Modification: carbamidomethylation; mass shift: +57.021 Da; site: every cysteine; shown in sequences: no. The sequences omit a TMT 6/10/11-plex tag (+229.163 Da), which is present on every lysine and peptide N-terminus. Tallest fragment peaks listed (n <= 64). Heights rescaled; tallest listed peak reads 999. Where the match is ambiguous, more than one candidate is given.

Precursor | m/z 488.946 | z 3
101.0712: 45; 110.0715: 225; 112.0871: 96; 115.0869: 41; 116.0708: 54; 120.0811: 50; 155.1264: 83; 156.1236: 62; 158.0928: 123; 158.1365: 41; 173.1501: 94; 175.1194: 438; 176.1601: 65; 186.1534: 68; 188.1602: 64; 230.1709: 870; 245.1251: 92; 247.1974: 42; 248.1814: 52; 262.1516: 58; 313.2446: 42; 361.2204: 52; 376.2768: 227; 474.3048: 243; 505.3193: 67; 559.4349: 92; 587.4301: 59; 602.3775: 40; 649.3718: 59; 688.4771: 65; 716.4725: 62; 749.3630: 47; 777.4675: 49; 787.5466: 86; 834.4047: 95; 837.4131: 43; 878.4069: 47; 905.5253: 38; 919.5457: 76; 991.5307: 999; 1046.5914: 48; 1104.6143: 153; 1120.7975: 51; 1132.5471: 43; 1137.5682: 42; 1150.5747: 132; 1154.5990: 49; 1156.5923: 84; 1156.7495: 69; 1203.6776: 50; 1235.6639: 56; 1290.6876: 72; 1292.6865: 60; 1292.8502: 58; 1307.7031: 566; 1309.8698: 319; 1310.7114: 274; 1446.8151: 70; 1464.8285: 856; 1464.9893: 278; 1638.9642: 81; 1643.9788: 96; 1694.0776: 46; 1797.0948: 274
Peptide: KECDIVSR (99%)
Chemical formula: C56[13C]8H111N15[15N]2O19S
Calculated mass: 1463.8172 Da
Share of listed intensity explained: 49%
Cleavages seen: 6 of 7
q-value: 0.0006
Protein: CLIP-associating protein 1 (CLASP1, Q7Z460)
Position in protein: 1210-1217
Organism: Homo sapiens
Neutral mass: 1463.816 Da
Marked peaks: 112.0871: R-NH3 immonium | 158.0928: y1-NH3 | 175.1194: y1 | 230.1709: cleaved tag | 245.1251: y2-NH3 | 262.1516: y2 | 361.2204: y3 | 474.3048: y4 | 559.4349: a1 | 587.4301: b1 | 688.4771: a2 | 716.4725: b2 | 749.3630: y6 | 878.4069: y7 | 991.5307: b4 | 1104.6143: b5 | 1203.6776: b6 | 1464.8285: parent

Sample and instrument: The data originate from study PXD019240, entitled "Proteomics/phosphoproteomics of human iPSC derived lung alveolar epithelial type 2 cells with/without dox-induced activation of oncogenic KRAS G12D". This sample is of Homo sapiens origin. Conditions of this sample: strain: iPSC line with NKX2-1 GFP and SFTPC tdTomato reporters; material: iPSC-derived alveolar epithelial type 2 cells; genotype: doxycycline-inducible KRAS G12D in AAVS1; extract: whole proteome; tmt mix: doxycycline vs vehicle. Proteins were cut into peptides with trypsin. Mass spectrometer: Q Exactive HF-X. Charge deconvolution was applied to those fragments whose charge was readable.